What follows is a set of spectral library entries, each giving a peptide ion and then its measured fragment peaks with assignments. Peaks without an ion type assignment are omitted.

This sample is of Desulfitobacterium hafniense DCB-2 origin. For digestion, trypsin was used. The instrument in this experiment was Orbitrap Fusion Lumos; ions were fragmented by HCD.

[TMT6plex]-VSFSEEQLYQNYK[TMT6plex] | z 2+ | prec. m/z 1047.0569
{136.076, 6.4} "Imm-Y"; {199.072, 1.1} "int. SE-H2O"; {207.114, 2.7} "int. SF-CO"; {217.083, 3.0} "int. SE"; {230.172, 100.0} "tag ion";
{235.109, 2.0} "int. SF"; {240.099, 2.4} "int. EQ-H2O"; {241.083, 1.6} "int. EE-H2O"; {242.151, 1.2} "int. QL"; {243.110, 1.7} "int. QN";
{258.110, 3.5} "int. EQ"; {259.094, 1.4} "int. EE"; {292.131, 3.2} "int. YQ"; {301.246, 27.8} "a1+"; {304.131, 1.6} "int. SFS-H2O";
{322.142, 1.4} "int. SFS"; {328.116, 1.1} "int. SEE-H2O"; {329.241, 29.9} "b1+"; {346.127, 3.6} "int. SEE"; {353.184, 1.7} "int. EQL-H2O";
{369.143, 2.5} "int. EEQ-H2O"; {371.195, 1.1} "int. EQL"; {376.279, 25.0} "y1+"; {387.154, 2.1} "int. EEQ"; {388.279, 5.2} "a2+";
{398.263, 3.6} "b2-H2O+"; {405.216, 1.7} "int. QLY"; {406.175, 2.6} "int. YQN"; {416.274, 26.5} "b2+"; {451.186, 1.3} "int. SFSE";
{474.186, 2.4} "int. SEEQ"; {535.349, 10.9} "a3+"; {539.343, 19.7} "y2+"; {545.333, 3.3} "b3-H2O+"; {563.344, 13.8} "b3+";
{622.381, 4.6} "a4+"; {632.366, 2.5} "b4-H2O+"; {636.361, 2.9} "y3-NH3+"; {650.376, 13.4} "b4+"; {653.387, 17.6} "y3+";
{751.425, 8.5} "a5+"; {761.409, 2.4} "b5-H2O+"; {763.435, 1.9} "y4-H2O+"; {764.420, 6.1} "y4-NH3+"; {779.420, 18.9} "b5+";
{781.447, 10.9} "y4+"; {880.468, 7.5} "a6+"; {890.453, 1.1} "b6-H2O+"; {908.463, 22.3} "b6+"; {927.485, 1.6} "y5-NH3+";
{944.511, 11.4} "y5+"; {1008.527, 8.8} "a7+"; {1018.512, 2.0} "b7-H2O+"; {1036.522, 29.6} "b7+"; {1038.547, 1.2} "p-NH3++";
{1057.596, 4.8} "y6+"; {1121.613, 3.4} "a8+"; {1131.597, 1.3} "b8-H2O+"; {1149.608, 12.7} "b8+"; {1168.630, 1.8} "y7-NH3+";
{1185.655, 2.4} "y7+"; {1284.676, 1.9} "a9+"; {1312.672, 4.8} "b9+"; {1314.698, 1.8} "y8+"; {1440.730, 1.9} "b10+";
{1530.774, 1.0} "y10+"; {1554.775, 1.1} "b11+"
Estimated probability: 99%

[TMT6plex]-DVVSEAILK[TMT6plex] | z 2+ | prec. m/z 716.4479
{199.144, 1.3} "int. VV"; {201.087, 1.3} "int. EA"; {217.082, 4.8} "int. SE"; {230.171, 73.9} "tag ion"; {288.120, 11.1} "int. SEA";
{314.172, 1.9} "int. EAI"; {316.151, 2.6} "int. VSE"; {345.198, 99.5} "b1+"; {376.277, 53.7} "y1+"; {387.188, 4.2} "int. VSEA";
{401.204, 5.1} "int. SEAI"; {416.272, 37.8} "a2+"; {444.267, 67.0} "b2+"; {471.353, 1.4} "y2-H2O+"; {489.362, 53.5} "y2+";
{515.341, 12.1} "a3+"; {543.336, 48.5} "b3+"; {602.374, 3.8} "a4+"; {602.446, 19.8} "y3+"; {612.357, 8.0} "b4-H2O+";
{630.369, 24.2} "b4+"; {673.484, 27.4} "y4+"; {707.441, 5.6} "p-H2O++"; {731.417, 15.7} "a5+"; {741.401, 12.2} "b5-H2O+";
{759.411, 63.4} "b5+"; {784.513, 2.4} "y5-H2O+"; {802.455, 8.0} "a6+"; {802.526, 14.9} "y5+"; {812.437, 3.1} "b6-H2O+";
{830.448, 100.0} "b6+"; {871.548, 1.9} "y6-H2O+"; {889.558, 48.9} "y6+"; {915.537, 10.2} "a7+"; {925.520, 2.4} "b7-H2O+";
{943.533, 56.2} "b7+"; {970.612, 2.9} "y7-H2O+"; {988.627, 31.6} "y7+"; {1056.617, 19.7} "b8+"; {1087.695, 16.8} "y8+"
Estimated probability: 99%

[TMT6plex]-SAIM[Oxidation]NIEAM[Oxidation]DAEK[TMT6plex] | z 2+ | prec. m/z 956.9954
{230.171, 100.0} "tag ion"; {289.208, 19.0} "a1+"; {317.203, 39.9} "b1+"; {360.246, 28.8} "a2+"; {370.230, 5.8} "b2-H2O+";
{375.171, 2.9} "int. IM[Oxidation]N"; {376.277, 53.6} "y1+"; {388.241, 91.1} "b2+"; {473.330, 68.8} "a3+"; {501.325, 80.2} "b3+";
{505.320, 21.1} "y2+"; {558.347, 3.8} "y3-H2O+"; {576.358, 83.2} "y3+"; {584.363, 29.9} "b4-CH4SO+"; {648.362, 10.5} "b4+";
{691.385, 26.2} "y4+"; {698.406, 53.8} "b5-CH4SO+"; {734.410, 4.6} "a5+"; {762.404, 16.5} "b5+"; {774.422, 23.9} "y5-CH4SO+";
{811.490, 29.4} "b6-CH4SO+"; {845.460, 35.8} "y6-CH4SO+"; {847.494, 9.3} "a6+"; {857.479, 12.4} "b6-H2O+"; {875.489, 9.9} "b6+";
{909.458, 4.2} "y6+"; {924.996, 19.5} "p-CH4SO++"; {940.534, 40.4} "b7-CH4SO+"; {974.503, 33.4} "y7-CH4SO+"; {976.536, 3.9} "a7+";
{1004.532, 9.6} "b7+"; {1011.571, 20.0} "b8-CH4SO+"; {1038.500, 3.9} "y7+"; {1075.569, 4.9} "b8+"; {1087.587, 15.7} "y8-CH4SO+";
{1201.629, 19.6} "y9-CH4SO+"; {1273.633, 5.9} "b10-CH4SO+"; {1348.666, 3.6} "y10-CH4SO+"
Estimated probability: 99%

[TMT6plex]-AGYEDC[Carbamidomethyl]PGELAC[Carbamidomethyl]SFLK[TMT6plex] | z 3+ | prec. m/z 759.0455
{102.055, 3.2} "Imm-E"; {120.081, 4.2} "Imm-F"; {133.043, 10.8} "Imm-C(cam)"; {136.076, 1.8} "Imm-Y"; {155.082, 17.2} "int. PG";
{157.134, 1.6} "int. LA-CO"; {185.129, 1.7} "int. LA"; {187.072, 1.5} "int. GE"; {215.140, 1.7} "int. EL-CO"; {220.076, 3.0} "int. C[Carbamidomethyl]S-CO";
{227.067, 1.6} "int. ED-H2O"; {230.060, 2.1} "int. C[Carbamidomethyl]S-H2O"; {230.171, 22.0} "tag ion"; {232.076, 2.3} "int. AC[Carbamidomethyl]"; {243.135, 1.5} "int. EL";
{245.078, 1.5} "int. ED"; {248.071, 3.1} "int. C[Carbamidomethyl]S"; {273.213, 2.1} "a1+"; {276.066, 1.8} "int. DC[Carbamidomethyl]"; {284.125, 49.9} "int. PGE";
{300.156, 1.4} "int. GEL"; {301.098, 1.5} "int. AC[Carbamidomethyl]S-H2O"; {301.209, 5.0} "b1+"; {315.113, 2.6} "int. C[Carbamidomethyl]PG"; {319.108, 1.4} "int. AC[Carbamidomethyl]S";
{358.231, 5.5} "b2+"; {376.278, 50.1} "y1+"; {377.129, 4.1} "int. C[Carbamidomethyl]SF-H2O"; {395.140, 3.3} "int. C[Carbamidomethyl]SF"; {397.210, 5.5} "int. PGEL";
{444.157, 2.6} "int. C[Carbamidomethyl]PGE"; {468.247, 1.9} "int. PGELA"; {489.362, 43.7} "y2+"; {493.299, 5.7} "a3+"; {521.295, 19.7} "b3+";
{622.343, 3.8} "a4+"; {636.431, 25.8} "y3+"; {650.338, 22.4} "b4+"; {705.453, 2.1} "y4-H2O+"; {723.464, 33.3} "y4+";
{747.354, 3.1} "b5-H2O+"; {765.365, 71.8} "b5+"; {865.484, 2.4} "y5-H2O+"; {866.472, 1.8} "y5-NH3+"; {883.495, 33.5} "y5+";
{897.401, 37.5} "a6+"; {907.386, 6.3} "b6-H2O+"; {925.396, 100.0} "b6+"; {954.532, 26.0} "y6+"; {1022.450, 1.9} "b7+";
{1051.476, 2.1} "a8+"; {1067.617, 7.7} "y7+"; {1079.471, 15.0} "b8+"; {1180.519, 12.3} "a9+"; {1190.505, 1.5} "b9-H2O+";
{1196.660, 1.3} "y8+"; {1208.514, 43.1} "b9+"; {1253.679, 1.3} "y9+"; {1293.602, 1.7} "a10+"; {1321.598, 5.8} "b10+";
{1350.729, 1.4} "y10+"; {1392.635, 3.7} "b11+"
Estimated probability: 99%

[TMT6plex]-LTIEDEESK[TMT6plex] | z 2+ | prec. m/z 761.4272
{230.171, 100.0} "tag ion"; {315.261, 16.4} "a1+"; {343.256, 21.7} "b1+"; {376.277, 11.6} "y1+"; {416.308, 3.0} "a2+";
{426.293, 4.0} "b2-H2O+"; {444.304, 24.4} "b2+"; {463.310, 15.0} "y2+"; {474.232, 4.6} "y6-H2O++"; {529.392, 4.9} "a3+";
{557.388, 7.3} "b3+"; {592.352, 9.0} "y3+"; {686.430, 8.9} "b4+"; {721.395, 17.3} "y4+"; {801.457, 23.2} "b5+";
{836.422, 11.9} "y5+"; {902.505, 4.1} "a6+"; {930.500, 8.6} "b6+"; {947.454, 3.7} "y6-H2O+"; {965.465, 13.6} "y6+";
{1031.547, 3.6} "a7+"; {1059.543, 9.5} "b7+"; {1078.549, 9.1} "y7+"; {1179.595, 16.7} "y8+"
Estimated probability: 99%